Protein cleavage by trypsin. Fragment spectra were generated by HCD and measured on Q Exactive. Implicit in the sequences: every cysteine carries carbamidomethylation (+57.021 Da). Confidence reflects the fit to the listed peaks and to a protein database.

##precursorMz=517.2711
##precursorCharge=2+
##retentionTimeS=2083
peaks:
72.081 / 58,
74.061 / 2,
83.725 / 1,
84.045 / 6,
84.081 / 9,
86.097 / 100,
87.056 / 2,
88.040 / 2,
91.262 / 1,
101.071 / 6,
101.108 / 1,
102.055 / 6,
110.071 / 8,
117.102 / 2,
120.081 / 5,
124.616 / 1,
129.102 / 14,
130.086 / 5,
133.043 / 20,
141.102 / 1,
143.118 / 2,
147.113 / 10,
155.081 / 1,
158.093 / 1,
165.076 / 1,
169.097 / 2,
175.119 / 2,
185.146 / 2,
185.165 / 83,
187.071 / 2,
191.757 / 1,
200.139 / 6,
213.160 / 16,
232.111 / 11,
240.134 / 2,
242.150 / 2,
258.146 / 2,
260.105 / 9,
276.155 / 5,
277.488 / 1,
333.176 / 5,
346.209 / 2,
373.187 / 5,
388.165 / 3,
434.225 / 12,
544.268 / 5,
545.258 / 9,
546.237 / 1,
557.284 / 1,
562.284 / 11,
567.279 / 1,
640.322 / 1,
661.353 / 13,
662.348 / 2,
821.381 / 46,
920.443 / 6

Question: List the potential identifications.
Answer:
1. LVCVQTGEK [0.99]

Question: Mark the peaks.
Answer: 72.081 -> immonium V | 74.061 -> immonium T | 84.045 -> immonium E-H2O | 84.081 -> immonium K-NH3 | 86.097 -> immonium L/I | 101.071 -> immonium Q | 101.108 -> immonium K | 102.055 -> immonium E | 129.102 -> y1-H2O | 130.086 -> y1-NH3 | 133.043 -> immonium C(cam) | 147.113 -> y1 | 185.165 -> a2 | 187.071 -> GE internal | 213.160 -> b2 | 232.111 -> VC-CO internal | 258.146 -> y2-H2O | 260.105 -> VC internal | 276.155 -> y2 | 333.176 -> y3 | 373.187 -> b3 | 388.165 -> CVQ internal | 434.225 -> y4 | 544.268 -> y5-H2O | 545.258 -> y5-NH3 | 562.284 -> y5 | 661.353 -> y6 | 821.381 -> y7 | 920.443 -> y8

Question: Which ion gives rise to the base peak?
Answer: You are looking at immonium L/I at m/z 86.097, which corresponds to the immonium ion of leucine or isoleucine.